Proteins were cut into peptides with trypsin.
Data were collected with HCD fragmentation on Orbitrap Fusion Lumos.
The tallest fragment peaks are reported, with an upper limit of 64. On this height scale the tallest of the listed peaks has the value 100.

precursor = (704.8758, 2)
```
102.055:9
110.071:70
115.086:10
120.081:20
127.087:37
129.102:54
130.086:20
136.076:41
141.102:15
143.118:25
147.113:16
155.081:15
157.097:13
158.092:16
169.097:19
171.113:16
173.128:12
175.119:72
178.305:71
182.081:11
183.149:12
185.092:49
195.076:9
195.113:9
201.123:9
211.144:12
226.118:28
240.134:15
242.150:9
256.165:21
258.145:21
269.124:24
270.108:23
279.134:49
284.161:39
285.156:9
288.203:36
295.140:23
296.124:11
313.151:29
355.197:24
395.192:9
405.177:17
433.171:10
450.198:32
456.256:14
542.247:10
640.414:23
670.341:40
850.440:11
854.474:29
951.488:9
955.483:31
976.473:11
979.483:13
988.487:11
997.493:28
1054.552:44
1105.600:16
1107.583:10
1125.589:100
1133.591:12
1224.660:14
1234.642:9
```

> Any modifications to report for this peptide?
Yes (acetylation on the N-terminus).

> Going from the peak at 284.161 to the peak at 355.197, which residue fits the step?
The step is 71.036; alanine (A) has residue mass 71.037 and matches it.

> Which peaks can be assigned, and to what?
147.11 → y1
670.34 → y6
955.48 → y8
1054.55 → y9
1125.59 → y10
1224.66 → y11
185.09 → b2
284.16 → b3
355.20 → b4
1133.59 → b11
129.10 → y1-18
130.09 → y1-17
258.15 → y2-18
1107.58 → y10-18
157.10 → a2
256.17 → a3
1105.60 → a11
242.15 → internal-AVA
395.19 → internal-PPAE
456.26 → internal-AVER
102.06 → imm E

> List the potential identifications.
(+42.01)-AAVAVERPPAEEK - very high, 99%

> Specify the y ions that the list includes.
y1, y6, y8, y9, y10 and y11.

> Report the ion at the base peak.
The signal at m/z 1125.589 corresponds to y10, namely the last 10 residues (AVERPPAEEK), charge 1+.